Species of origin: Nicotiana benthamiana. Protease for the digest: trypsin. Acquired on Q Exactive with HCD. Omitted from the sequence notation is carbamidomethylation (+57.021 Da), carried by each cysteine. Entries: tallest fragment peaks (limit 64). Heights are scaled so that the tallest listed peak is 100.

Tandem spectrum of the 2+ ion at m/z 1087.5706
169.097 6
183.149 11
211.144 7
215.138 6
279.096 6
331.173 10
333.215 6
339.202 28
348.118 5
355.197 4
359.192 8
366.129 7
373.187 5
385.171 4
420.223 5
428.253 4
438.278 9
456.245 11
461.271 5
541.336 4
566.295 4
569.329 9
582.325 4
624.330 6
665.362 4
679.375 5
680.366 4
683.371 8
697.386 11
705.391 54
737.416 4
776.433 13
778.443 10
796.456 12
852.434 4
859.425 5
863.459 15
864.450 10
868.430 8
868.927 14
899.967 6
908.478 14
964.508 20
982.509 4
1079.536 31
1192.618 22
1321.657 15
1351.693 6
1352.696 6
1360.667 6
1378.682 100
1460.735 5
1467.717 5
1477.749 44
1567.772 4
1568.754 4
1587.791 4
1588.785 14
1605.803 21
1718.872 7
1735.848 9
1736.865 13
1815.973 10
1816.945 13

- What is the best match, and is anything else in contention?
  ITGSPIQVGEIDTSAPFQSVK
Confidence in the match: near certain, 99%

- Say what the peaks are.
  169.097 -> internal AP, 183.149 -> internal PI-CO, 211.144 -> internal PI, 215.138 -> b2, 333.215 -> y3, 339.202 -> internal PIQ, 355.197 -> internal GSPI, 359.192 -> b4, 373.187 -> internal PFQ, 428.253 -> a5, 456.245 -> b5, 461.271 -> y4, 541.336 -> a6, 569.329 -> b6, 624.330 -> internal PIQVGE, 679.375 -> b7-H2O, 680.366 -> b7-NH3, 697.386 -> b7, 705.391 -> y6, 776.433 -> y7, 778.443 -> b8-H2O, 796.456 -> b8, 863.459 -> y8, 899.967 -> y17-NH3^2, 908.478 -> y17^2, 964.508 -> y9, 982.509 -> b10, 1079.536 -> y10, 1192.618 -> y11, 1321.657 -> y12, 1360.667 -> y13-H2O, 1378.682 -> y13, 1460.735 -> y14-NH3, 1477.749 -> y14, 1587.791 -> y15-H2O, 1588.785 -> y15-NH3, 1605.803 -> y15

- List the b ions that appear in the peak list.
  b2, b4, b5, b6, b7, b8 and b10.